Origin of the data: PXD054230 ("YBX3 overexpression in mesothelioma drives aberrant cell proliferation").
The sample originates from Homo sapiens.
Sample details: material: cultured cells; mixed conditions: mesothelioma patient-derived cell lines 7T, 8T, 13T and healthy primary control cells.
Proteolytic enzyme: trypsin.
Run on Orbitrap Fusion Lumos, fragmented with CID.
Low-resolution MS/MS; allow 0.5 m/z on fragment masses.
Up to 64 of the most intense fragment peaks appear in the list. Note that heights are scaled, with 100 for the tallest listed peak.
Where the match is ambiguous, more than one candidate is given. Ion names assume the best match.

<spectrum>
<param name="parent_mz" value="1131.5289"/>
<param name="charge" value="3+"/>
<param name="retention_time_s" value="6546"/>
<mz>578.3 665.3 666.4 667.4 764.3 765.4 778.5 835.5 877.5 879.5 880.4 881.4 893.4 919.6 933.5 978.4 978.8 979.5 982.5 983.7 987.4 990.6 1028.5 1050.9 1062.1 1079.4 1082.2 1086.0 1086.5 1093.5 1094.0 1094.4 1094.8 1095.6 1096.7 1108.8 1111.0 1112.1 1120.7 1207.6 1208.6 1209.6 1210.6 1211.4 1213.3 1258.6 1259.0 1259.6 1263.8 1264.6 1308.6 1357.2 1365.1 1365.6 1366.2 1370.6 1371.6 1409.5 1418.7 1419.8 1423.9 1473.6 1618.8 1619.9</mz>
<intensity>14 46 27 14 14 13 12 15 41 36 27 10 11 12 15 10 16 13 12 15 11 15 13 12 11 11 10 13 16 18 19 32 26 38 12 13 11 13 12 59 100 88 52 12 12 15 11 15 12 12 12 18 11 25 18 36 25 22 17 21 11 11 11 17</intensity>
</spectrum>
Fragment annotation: y5 = 578.3 | y6 +S = 665.3 | y7 +V = 764.3 | y8 +D = 879.5 | y9 +V = 978.4 | y11 +ND = 1207.6 | b6 = 893.4 | b8 +SD = 1095.6 | b11 +LPL = 1418.7 | b13 +SI = 1618.8 | b8 M+1 = 1096.7
Proposed peptide: [+304.2071]-LMSAN[+0.9840]ASDLPLSIEC[+57.0215]FMNDVDVSGTMNR
Match probability: 75%